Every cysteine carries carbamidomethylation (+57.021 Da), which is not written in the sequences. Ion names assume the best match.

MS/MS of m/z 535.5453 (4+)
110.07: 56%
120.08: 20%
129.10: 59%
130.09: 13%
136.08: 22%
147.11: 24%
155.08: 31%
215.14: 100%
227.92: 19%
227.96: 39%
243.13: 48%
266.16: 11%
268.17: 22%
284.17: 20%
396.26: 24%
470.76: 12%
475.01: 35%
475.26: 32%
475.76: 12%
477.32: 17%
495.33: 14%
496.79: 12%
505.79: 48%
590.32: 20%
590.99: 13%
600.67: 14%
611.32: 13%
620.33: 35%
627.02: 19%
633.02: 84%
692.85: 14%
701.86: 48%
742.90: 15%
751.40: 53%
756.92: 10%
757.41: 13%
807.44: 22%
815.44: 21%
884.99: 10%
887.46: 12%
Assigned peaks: y1 = 147.11; y2 = 284.17; y9++ = 505.79; y12++ = 620.33; y13++ = 701.86; y14++ = 751.40; y15++ = 815.44; y17+++ = 600.67; y18+++ = 633.02; y18++++ = 475.01; b2 = 243.13; b14++ = 757.41; y1-H2O = 129.10; y1-NH3 = 130.09; y2-H2O = 266.16; y9-H2O++ = 496.79; y12-H2O++ = 611.32; y13-H2O++ = 692.85; b9-NH3++ = 470.76; a2 = 215.14; internal PG = 155.08; internal PGL = 268.17; internal PGLK = 396.26; internal PGLKV = 495.33; immonium H = 110.07; immonium Y = 136.08; y18++++ isotope = 475.26
Interpretation: LEPGLKVYGGDDRIGALTHK (0.99)
Chemical formula: C95H155N27O29
Theoretical neutral mass: 2138.1484 Da
Error: +1.7 ppm
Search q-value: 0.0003
Measured neutral mass: 2138.152 Da
Order not shown by the fragments: L1-E2, G4-L5, G9-D11, D12-I14, G15-T18

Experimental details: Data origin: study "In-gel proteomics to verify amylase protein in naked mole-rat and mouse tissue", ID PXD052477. Species listed for the study: Mus musculus and Heterocephalus glaber. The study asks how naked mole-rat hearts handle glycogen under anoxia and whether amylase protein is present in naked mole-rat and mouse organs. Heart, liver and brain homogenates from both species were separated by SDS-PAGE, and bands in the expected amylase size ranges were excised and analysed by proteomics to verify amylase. Recorded for this sample: extract: in-gel tryptic digest. Proteolytic enzyme: trypsin. MS2 spectra: HCD, acquired on Orbitrap Exploris 480.